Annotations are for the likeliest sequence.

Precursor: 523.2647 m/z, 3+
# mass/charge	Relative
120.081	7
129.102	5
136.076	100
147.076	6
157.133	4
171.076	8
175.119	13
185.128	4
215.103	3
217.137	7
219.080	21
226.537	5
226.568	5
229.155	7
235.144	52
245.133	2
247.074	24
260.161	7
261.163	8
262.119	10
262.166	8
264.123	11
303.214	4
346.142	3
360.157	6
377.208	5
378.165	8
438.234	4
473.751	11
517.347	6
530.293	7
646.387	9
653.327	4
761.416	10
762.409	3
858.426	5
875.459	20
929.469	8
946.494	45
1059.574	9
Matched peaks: 136.08 [Y immonium], 235.14 [a2], 946.49 [y8], 247.07 [DM internal], 219.08 [DM-CO internal], 875.46 [y7], 175.12 [y1], 473.75 [y8 2+], 761.42 [y6], 1059.57 [y9], 646.39 [y5], 929.47 [y8-NH3], 378.17 [b3], 530.29 [y9 2+], 217.14 [MI-CO internal], 360.16 [b3-H2O], 517.35 [y4], 858.43 [y7-NH3], 303.21 [y2], 438.23 [y7 2+], 157.13 [IA-CO internal], 185.13 [IA internal], 653.33 [y11 2+], 215.10 [VD internal], 346.14 [VDM internal], 245.13 [MI internal]
Proposed sequence: YVDMIANDETIKR, very strong, 99%
PTMs: none
Calculated monoisotopic mass: 1566.7712 Da
Precursor error: +0.7 ppm
Share of listed intensity explained: 80%
From protein: Lysine--tRNA ligase (lysS, A0AAE6CDX0)
Order taken from the database: Y1-V2, T10-I11

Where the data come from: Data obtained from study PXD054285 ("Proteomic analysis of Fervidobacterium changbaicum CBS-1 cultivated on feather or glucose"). The sample material stems from Fervidobacterium changbaicum. Recorded for this sample: strain: CBS-1; genome: CP026721. The proteins were cleaved with trypsin. The spectra were recorded on Orbitrap Exploris 480.